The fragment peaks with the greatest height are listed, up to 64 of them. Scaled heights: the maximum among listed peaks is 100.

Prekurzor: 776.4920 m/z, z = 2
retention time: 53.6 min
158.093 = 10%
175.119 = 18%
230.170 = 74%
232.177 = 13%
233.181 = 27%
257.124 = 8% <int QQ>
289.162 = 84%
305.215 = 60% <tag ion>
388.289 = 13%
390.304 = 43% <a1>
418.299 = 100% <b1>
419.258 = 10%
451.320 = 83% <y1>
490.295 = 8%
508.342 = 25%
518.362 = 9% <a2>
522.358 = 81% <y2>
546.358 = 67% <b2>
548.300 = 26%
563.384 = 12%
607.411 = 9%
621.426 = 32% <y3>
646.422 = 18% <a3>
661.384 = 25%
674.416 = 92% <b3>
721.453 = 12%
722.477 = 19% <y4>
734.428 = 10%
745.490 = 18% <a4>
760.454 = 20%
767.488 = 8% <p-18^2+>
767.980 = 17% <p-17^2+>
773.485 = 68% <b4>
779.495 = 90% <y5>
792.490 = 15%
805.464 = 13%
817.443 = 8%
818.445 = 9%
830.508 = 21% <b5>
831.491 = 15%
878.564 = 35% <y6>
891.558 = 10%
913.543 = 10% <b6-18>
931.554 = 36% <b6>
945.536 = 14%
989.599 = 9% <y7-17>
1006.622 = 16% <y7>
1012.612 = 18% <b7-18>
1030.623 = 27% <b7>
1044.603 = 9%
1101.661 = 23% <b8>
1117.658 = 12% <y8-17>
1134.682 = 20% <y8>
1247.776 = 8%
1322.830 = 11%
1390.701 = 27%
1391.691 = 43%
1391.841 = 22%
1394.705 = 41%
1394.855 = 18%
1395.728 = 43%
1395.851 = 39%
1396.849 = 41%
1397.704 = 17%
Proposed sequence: (tmtpro)-LQQVGTVAK(tmtpro)
Chance of being right: 99%
Modified residues: a TMTpro tag on the N-terminus and a TMTpro tag on K9; Precursor error: +3.4 ppm; Matched intensity: 57%; Backbone bonds with an ion: 8 of 8; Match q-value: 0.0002; Organism: Homo sapiens; Neutral mass: 1550.969 Da; Order not fixed by the main ion series: none

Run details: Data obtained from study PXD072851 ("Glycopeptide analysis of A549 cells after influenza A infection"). Cells lysed in strong lysis buffer, trypsin digestion, TMT labelling, glycopeptide enrichment with phenylboronic acid beads (glyco proteome), off-line pre-fractionation, nano-LC-MS/MS on Orbitrap (Q Exactive Plus / Exploris 480). Conditions of this sample: organism: Homo sapiens; influenza A virus; strain: A549; material: cells; fraction: F13. The digest was prepared with trypsin. The experiment used HCD for fragmentation.